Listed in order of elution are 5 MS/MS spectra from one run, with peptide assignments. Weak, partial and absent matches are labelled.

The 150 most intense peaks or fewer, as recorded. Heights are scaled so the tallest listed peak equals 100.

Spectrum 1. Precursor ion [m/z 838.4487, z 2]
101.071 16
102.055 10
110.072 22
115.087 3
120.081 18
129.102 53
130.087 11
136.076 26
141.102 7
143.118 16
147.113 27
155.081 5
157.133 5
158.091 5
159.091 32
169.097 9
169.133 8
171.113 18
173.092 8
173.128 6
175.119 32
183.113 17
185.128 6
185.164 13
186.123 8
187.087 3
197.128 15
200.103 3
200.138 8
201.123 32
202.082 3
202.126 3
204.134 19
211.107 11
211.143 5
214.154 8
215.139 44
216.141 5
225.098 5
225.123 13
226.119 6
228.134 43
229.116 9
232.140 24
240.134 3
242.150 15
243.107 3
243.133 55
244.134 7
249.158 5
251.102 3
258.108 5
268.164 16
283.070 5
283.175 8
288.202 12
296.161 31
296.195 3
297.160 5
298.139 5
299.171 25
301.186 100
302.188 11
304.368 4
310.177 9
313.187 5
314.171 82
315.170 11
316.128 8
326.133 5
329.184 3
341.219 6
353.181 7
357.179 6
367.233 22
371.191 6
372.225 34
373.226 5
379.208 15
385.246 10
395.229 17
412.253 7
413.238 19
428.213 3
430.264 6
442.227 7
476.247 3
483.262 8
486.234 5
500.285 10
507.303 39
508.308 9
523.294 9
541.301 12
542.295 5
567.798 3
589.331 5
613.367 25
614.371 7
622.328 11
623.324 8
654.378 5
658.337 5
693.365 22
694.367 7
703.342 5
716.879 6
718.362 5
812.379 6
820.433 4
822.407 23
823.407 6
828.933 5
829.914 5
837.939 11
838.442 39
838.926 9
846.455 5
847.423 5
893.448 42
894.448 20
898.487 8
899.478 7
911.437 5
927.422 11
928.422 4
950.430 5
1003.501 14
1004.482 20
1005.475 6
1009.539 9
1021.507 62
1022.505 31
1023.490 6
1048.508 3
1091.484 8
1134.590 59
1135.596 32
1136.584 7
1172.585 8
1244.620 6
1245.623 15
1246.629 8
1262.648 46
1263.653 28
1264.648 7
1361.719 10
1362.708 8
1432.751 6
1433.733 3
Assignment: ELAVQIQAEADKFGR with an M+1 precursor
Confidence: 99%
Labelled peaks:
ion	m/z
immonium Q	101.071
a1	102.055
immonium F	120.081
internal AV-CO	143.118
internal LA-CO	157.133
y1-NH3	158.091
internal AV	171.113
y1	175.119
internal LA	185.128
internal QA	200.103
internal VQ-CO	200.138
internal QI-CO	214.154
a2	215.139
a2 13C	216.141
b2-H2O	225.123
internal VQ	228.134
y2	232.140
internal QI	242.150
b2	243.133
b3-H2O	296.161
internal AVQ	299.171
internal IQA	313.187
b3	314.171
internal VQI	341.219
y3	379.208
a4	385.246
b4-H2O	395.229
internal LAVQ	412.253
b4	413.238
internal IQAE	442.227
y4	507.303
y4 13C	508.308
b5	541.301
y10²⁺	567.798
y5	622.328
b6	654.378
y6	693.365
y6 13C	694.367
y13²⁺	716.879
y7	822.407
y7 13C	823.407
precursor-H2O²⁺	828.933
precursor²⁺	837.939
precursor²⁺ 13C	838.442
y8	893.448
y8 13C	894.448
y9-H2O	1003.501
y9-NH3	1004.482
y9	1021.507
y9 13C	1022.505
y10	1134.590
y10 13C	1135.596
y11-NH3	1245.623
y11-NH3 13C	1246.629
y11	1262.648
y11 13C	1263.653
y11 13C2	1264.648
y12	1361.719
y13	1432.751

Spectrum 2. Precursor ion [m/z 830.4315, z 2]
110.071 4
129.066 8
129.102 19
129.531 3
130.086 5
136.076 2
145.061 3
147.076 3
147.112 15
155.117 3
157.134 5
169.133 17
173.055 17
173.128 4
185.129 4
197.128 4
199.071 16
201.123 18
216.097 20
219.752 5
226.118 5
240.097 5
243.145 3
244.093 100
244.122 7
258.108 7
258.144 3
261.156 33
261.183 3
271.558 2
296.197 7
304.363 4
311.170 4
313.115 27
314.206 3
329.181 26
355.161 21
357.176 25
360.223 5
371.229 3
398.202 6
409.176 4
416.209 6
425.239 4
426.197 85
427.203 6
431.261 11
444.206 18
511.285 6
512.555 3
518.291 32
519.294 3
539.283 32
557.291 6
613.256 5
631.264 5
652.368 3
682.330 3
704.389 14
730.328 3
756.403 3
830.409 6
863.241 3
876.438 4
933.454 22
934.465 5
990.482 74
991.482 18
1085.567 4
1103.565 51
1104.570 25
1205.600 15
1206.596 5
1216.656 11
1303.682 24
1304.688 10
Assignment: N[+0.9840]GAISIIGGGDSVSAVNK
Confidence: 99%
Labelled peaks:
ion	m/z
internal GA	129.066
y1-H2O	129.102
y1-NH3	130.086
a2	145.061
y1	147.112
internal AI-CO	157.134
b2	173.055
internal IS-CO	173.128
internal AI	185.129
internal IS	201.123
a3	216.097
y2-H2O	243.145
b3	244.093
internal VSA	258.144
y2	261.156
internal ISI-H2O	296.197
internal ISI	314.206
a4	329.181
b4	357.176
y3	360.223
internal SIIG	371.229
a5	416.209
b5-H2O	426.197
b5-H2O 13C	427.203
y4	431.261
b5	444.206
y5	518.291
y5 13C	519.294
b6-H2O	539.283
b6	557.291
b7-H2O	652.368
y7	704.389
y9	876.438
y10	933.454
y10 13C	934.465
y11	990.482
y11 13C	991.482
y12	1103.565
y12 13C	1104.570
y13	1216.656
y14	1303.682
y14 13C	1304.688

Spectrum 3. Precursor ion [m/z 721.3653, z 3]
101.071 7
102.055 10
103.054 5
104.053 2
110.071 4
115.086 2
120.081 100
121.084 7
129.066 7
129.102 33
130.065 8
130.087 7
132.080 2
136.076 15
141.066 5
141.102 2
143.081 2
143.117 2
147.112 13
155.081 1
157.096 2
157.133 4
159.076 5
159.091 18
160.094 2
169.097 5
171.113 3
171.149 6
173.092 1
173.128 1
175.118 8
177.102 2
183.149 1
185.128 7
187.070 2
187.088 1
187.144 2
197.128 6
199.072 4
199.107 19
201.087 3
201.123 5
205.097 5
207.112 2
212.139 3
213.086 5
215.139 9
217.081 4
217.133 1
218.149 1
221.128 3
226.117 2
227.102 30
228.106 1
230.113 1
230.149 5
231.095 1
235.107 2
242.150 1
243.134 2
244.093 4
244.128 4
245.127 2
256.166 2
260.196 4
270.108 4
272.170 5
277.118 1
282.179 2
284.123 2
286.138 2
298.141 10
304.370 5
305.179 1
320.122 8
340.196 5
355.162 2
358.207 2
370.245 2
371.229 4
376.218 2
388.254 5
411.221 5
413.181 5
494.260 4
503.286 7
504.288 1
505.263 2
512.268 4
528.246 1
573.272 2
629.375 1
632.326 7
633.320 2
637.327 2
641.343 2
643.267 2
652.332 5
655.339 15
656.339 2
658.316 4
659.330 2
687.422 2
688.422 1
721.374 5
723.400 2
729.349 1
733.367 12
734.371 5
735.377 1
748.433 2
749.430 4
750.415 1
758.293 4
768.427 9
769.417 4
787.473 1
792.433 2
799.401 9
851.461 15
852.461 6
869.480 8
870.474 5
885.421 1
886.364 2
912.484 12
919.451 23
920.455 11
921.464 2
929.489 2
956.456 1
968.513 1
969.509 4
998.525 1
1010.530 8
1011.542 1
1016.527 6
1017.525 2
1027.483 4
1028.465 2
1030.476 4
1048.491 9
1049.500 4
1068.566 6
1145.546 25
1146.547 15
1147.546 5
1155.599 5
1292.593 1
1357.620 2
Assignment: GATKPAEITFPEWTEDQLK with an M+1 precursor
Confidence: 99%
Labelled peaks:
ion	m/z
a2	101.071
immonium E	102.055
immonium F	120.081
immonium F 13C	121.084
b2	129.066
y1-H2O	129.102
y1-NH3	130.087
internal PA-CO	141.102
y1	147.112
internal AT-H2O	155.081
immonium W	159.091
immonium W 13C	160.094
internal PA	169.097
internal AT	173.092
internal IT-CO	187.144
internal IT-H2O	197.128
internal PE-CO	199.107
internal AE	201.087
internal TK-H2O	212.139
internal TE-H2O	213.086
internal IT	215.139
internal FP-CO	217.133
internal PE	227.102
internal PE 13C	228.106
b3	230.113
internal TK	230.149
internal TE	231.095
internal QL	242.150
internal EI	243.134
internal DQ	244.093
internal FP	245.127
y2	260.196
internal PAE	298.141
b4-H2O	340.196
b4	358.207
y3-H2O	370.245
y3-NH3	371.229
y3	388.254
internal PAEI	411.221
internal PEW	413.181
y4	503.286
y4 13C	504.288
internal PAEIT	512.268
y9²⁺	573.272
y5	632.326
b7-H2O	637.327
internal PEWTE	643.267
b7	655.339
b7 13C	656.339
y6	733.367
y6 13C	734.371
y6 13C2	735.377
b8-H2O	750.415
internal PEWTED	758.293
b8	768.427
b9-H2O	851.461
b9-H2O 13C	852.461
b9	869.480
y7	919.451
y7 13C	920.455
y7 13C2	921.464
b10-H2O	998.525
b10	1016.527
b10 13C	1017.525
y8-H2O	1030.476
y8	1048.491
y8 13C	1049.500
y9	1145.546
y9 13C	1146.547
y9 13C2	1147.546
y10	1292.593

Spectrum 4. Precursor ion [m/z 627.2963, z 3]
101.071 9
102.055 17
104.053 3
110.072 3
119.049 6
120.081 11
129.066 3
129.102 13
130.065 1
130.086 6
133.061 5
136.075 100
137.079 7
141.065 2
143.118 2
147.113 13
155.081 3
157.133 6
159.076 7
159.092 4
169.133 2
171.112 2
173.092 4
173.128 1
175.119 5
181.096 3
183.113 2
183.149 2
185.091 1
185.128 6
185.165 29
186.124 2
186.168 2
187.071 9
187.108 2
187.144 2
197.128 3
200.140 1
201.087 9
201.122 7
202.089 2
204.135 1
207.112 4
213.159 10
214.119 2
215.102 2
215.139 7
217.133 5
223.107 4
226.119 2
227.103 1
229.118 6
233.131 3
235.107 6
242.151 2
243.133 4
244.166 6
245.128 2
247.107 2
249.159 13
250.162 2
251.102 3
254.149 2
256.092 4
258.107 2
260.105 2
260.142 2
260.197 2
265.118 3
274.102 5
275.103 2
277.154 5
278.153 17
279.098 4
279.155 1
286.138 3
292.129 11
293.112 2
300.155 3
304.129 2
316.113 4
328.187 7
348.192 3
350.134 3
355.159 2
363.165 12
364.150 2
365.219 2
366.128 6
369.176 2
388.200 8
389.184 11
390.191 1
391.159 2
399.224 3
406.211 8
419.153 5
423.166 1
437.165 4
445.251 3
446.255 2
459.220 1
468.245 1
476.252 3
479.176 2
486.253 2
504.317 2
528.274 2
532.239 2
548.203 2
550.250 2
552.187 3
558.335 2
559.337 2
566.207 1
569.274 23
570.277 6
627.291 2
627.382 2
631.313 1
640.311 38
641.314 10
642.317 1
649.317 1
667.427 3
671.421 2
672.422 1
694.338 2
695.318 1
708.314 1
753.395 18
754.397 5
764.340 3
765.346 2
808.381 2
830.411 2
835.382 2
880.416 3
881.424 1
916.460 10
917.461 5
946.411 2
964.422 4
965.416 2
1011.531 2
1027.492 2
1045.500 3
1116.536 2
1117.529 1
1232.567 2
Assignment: LVN[+0.9840]ASYDAEYLAYQMK
Confidence: 99%
Labelled peaks:
ion	m/z
immonium Q	101.071
immonium E	102.055
immonium M	104.053
y1-H2O	129.102
y1-NH3	130.086
immonium Y	136.075
immonium Y 13C	137.079
internal AS-H2O	141.065
y1	147.113
internal LA-CO	157.133
internal AS	159.076
internal AE-CO	173.092
internal LA	185.128
a2	185.165
a2 13C	186.168
internal N[+0.9840]A	187.071
internal VN[+0.9840]-CO	187.108
internal AE	201.087
internal AE 13C	202.089
internal AY-CO	207.112
b2	213.159
internal VN[+0.9840]	215.102
internal SY-CO	223.107
internal AY	235.107
internal YL-CO	249.159
internal YL-CO 13C	250.162
internal SY	251.102
internal N[+0.9840]AS-H2O	256.092
internal QM	260.105
y2-H2O	260.142
internal EY-CO	265.118
internal N[+0.9840]AS	274.102
internal EY-H2O	275.103
internal YL	277.154
y2	278.153
internal YD	279.098
y2 13C	279.155
internal VN[+0.9840]A	286.138
internal YQ	292.129
internal EY	293.112
internal DAE	316.113
b3	328.187
internal YLA	348.192
internal YDA	350.134
internal AYQ	363.165
internal AEY	364.150
internal SYD	366.128
y3-H2O	388.200
y3-NH3	389.184
y3-NH3 13C	390.191
b4	399.224
y3	406.211
internal YQM	423.166
internal N[+0.9840]ASY	437.165
b5-H2O	468.245
internal LAYQ	476.252
internal YDAE	479.176
b5	486.253
y4	569.274
y4 13C	570.277
b6-H2O	631.313
y5	640.311
y5 13C	641.314
y5 13C2	642.317
b6	649.317
y6	753.395
y6 13C	754.397
b7	764.340
b7 13C	765.346
b8	835.382
y7	916.460
y7 13C	917.461
b9-H2O	946.411
b9	964.422
y8-H2O	1027.492
y8	1045.500
y9	1116.536

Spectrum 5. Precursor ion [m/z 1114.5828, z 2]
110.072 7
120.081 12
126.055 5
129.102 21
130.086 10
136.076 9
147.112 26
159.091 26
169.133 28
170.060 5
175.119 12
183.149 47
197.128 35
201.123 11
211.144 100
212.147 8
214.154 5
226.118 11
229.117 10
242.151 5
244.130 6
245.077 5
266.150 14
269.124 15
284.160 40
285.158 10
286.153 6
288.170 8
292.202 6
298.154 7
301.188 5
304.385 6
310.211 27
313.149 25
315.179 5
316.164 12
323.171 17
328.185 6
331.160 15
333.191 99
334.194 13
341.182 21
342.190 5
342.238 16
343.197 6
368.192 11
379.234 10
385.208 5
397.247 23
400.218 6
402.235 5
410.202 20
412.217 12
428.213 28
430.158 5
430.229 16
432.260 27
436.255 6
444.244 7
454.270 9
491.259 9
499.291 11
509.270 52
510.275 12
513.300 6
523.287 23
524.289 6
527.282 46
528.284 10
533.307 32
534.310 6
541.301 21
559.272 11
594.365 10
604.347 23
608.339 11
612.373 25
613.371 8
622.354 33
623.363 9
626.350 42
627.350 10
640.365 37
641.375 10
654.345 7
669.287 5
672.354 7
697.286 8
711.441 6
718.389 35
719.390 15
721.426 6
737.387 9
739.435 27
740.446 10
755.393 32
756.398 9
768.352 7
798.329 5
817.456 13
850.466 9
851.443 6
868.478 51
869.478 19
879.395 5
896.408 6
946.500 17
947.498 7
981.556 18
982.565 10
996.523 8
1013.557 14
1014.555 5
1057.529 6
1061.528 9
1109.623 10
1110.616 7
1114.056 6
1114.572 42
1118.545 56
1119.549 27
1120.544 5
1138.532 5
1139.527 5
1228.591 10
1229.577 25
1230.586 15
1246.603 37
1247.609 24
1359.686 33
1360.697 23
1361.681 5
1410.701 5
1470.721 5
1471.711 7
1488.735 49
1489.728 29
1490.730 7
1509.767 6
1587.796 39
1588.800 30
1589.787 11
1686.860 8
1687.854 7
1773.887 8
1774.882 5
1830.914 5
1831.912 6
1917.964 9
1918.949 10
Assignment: unidentified

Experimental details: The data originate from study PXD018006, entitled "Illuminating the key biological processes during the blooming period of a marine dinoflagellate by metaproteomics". The sample was taken from Prorocentrum donghaiense. Metaproteomic comparison of field-collected cells of the bloom-forming marine dinoflagellate Prorocentrum donghaiense at non-bloom, mid-bloom and late-bloom stages, asking how high biomass growth is sustained under low CO2 and inorganic nutrients. The deposited runs appear to be high-pH fractions of peptide samples. The sample: material: cells (field phytoplankton); setting: coastal sea, dinoflagellate bloom area; extract: tryptic peptides, high-pH reversed-phase fraction. The digest was prepared with trypsin. Precursors were fragmented using HCD; instrument: Q Exactive HF.